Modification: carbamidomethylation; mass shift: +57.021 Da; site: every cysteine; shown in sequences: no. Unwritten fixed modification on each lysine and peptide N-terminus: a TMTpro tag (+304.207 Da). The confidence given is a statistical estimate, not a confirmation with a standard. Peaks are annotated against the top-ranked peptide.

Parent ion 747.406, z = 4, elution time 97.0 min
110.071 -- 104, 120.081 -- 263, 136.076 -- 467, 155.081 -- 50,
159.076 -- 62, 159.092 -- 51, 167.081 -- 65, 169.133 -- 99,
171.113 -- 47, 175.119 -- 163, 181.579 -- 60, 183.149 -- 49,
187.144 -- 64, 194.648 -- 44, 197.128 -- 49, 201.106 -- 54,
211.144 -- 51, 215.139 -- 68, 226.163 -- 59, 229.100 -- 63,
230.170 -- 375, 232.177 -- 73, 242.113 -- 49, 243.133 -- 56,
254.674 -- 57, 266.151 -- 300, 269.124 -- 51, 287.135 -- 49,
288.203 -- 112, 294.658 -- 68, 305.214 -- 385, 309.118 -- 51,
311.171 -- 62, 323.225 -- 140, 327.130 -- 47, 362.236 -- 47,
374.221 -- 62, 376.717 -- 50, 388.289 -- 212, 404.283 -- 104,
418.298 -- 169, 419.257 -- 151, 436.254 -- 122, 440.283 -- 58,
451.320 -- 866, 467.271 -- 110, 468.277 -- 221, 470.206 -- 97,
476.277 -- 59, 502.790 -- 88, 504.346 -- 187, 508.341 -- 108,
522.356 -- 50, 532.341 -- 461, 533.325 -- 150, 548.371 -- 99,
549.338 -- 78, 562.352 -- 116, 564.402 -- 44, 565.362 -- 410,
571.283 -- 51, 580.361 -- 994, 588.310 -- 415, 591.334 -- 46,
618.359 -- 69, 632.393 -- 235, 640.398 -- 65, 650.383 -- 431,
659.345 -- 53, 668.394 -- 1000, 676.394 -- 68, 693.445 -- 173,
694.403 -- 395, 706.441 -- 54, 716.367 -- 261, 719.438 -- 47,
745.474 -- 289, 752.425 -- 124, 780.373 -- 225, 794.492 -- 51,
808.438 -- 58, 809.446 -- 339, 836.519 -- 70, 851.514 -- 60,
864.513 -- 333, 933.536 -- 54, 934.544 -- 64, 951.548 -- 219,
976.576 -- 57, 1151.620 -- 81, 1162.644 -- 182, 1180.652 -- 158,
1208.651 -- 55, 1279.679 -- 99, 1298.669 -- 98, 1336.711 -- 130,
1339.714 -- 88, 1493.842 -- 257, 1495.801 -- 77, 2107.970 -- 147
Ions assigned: 451.320 y1 +K | 226.163 y1++ | 580.361 y2 +E | 693.445 y3 +I | 794.492 y4 +T | 851.514 y5 +G | 1180.652 y8 +PMT | 468.277 b1 +Y | 668.394 b3 +LS | 864.513 b5 +PV | 951.548 b6 +S | 1151.620 b8 +AE | 1208.651 b9 +G | 1279.679 b10 +A | 562.352 y2-H2O | 934.544 y6-H2O | 1162.644 y8-H2O | 650.383 b3-H2O | 933.536 b6-H2O | 440.283 a1 | 640.398 a3 | 836.519 a5 | 136.076 imm(Y) | 305.214 intact tag
Candidate peptides: {"YLSPVSAEGAQGGTIAPMTGTIEK": "very strong, 99%"}
Modified residues: only the fixed ones
Chemical formula: C119[13C]14H218N28[15N]4O42S
Monoisotopic mass: 2985.5978 Da
Share of listed intensity explained: 40%
Organism: Mus musculus
Observed mass: 2985.595 Da
Order not shown by the fragments: L2-S3, P4-V5, A7-E8, Q11-A16, P17-T19

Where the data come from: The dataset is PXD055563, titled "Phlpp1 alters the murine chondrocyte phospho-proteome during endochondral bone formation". The sample is from Mus musculus. Recorded for this sample: material: chondrocytes; extract: total protein (unenriched); fraction: 08. The protein sample was treated with trypsin for digestion. Instrument used: Orbitrap Fusion Lumos.